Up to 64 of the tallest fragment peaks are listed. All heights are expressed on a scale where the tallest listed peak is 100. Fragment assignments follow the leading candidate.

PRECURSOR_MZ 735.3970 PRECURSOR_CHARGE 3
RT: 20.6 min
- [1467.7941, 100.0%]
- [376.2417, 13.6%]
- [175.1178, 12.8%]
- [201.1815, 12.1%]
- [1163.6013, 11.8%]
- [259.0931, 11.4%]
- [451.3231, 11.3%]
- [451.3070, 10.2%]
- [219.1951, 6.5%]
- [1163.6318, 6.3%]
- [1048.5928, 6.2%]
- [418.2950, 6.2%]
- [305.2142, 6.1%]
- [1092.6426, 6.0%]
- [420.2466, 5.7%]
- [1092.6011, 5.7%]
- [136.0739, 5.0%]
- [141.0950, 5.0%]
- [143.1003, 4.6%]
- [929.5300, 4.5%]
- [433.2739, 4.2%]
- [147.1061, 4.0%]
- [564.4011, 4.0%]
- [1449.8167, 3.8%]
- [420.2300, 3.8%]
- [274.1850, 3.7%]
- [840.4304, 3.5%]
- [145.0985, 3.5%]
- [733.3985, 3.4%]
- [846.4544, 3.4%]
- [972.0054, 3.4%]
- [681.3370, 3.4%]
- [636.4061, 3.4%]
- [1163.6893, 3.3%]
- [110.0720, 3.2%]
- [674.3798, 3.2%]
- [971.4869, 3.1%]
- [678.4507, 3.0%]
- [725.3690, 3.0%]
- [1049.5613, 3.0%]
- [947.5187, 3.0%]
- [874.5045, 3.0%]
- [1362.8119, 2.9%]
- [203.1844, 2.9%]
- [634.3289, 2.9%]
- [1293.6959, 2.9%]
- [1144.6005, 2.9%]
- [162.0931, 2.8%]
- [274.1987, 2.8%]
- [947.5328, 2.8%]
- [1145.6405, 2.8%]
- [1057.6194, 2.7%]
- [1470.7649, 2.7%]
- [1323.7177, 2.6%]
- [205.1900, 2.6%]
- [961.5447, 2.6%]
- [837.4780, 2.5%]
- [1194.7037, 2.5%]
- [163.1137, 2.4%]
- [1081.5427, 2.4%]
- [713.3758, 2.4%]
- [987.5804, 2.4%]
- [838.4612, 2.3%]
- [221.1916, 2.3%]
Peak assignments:
451.3231	y1 +K(+304.21)
564.4011	y2 +I
678.4507	y3 +N
1144.6005	y7
433.2739	b1 +(+304.21)-Q
846.4544	b5
947.5187	b6 +T
136.0739	Y immonium
305.2142	whole tag
First choice: (+304.21)-QGNEITISTDYNIK(+304.21) (90%)
Modifications: an iTRAQ 8-plex tag on the N-terminus and an iTRAQ 8-plex tag on K14
Calculated mass: 2203.1946 Da
Bond coverage: 7 of 13
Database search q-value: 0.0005
Protein: Pyruvate kinase (Ahy_A04g020321, A0A445DHF2)
Protein positions: 102-115
Species: Arachis hypogaea
Observed mass: 2203.169 Da
Order not fixed by the main ion series: G2-I5, S8-Y11

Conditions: The sample comes from Arachis hypogaea. Cleaved with trypsin. Run on TripleTOF 5600.